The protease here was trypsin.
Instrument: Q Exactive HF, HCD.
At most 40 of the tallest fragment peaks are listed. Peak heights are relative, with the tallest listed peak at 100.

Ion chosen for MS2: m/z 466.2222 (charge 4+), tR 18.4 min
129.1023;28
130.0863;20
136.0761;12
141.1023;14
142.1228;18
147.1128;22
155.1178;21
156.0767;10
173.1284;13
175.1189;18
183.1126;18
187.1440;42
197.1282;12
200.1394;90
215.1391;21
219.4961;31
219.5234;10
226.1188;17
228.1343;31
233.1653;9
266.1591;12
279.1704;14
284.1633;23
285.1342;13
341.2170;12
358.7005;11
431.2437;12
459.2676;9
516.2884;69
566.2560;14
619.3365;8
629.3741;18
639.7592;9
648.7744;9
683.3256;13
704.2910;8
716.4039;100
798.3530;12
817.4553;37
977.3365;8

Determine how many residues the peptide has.
15 amino acid residues.

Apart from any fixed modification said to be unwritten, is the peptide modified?
Nope.

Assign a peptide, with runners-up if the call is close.
NIIPQTEMHDHDFHK
Certainty: 99%
Could also be: -

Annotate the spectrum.
129.1023	y1-H2O
130.0863	y1-NH3
147.1128	y1
200.1394	a2
228.1343	b2
266.1591	y2-H2O
341.2170	b3
431.2437	y3
648.7744	y10^2+
683.3256	y5
704.2910	y11-NH3^2+
798.3530	y6

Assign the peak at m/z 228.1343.
Ion b2 is the peak at m/z 228.1343: the first 2 residues (NI), charge 1+.

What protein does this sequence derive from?
Acyl-CoA synthetase (PF3D7_1238800, Q8I535), residues 260 to 274.

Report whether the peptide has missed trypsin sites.
Zero.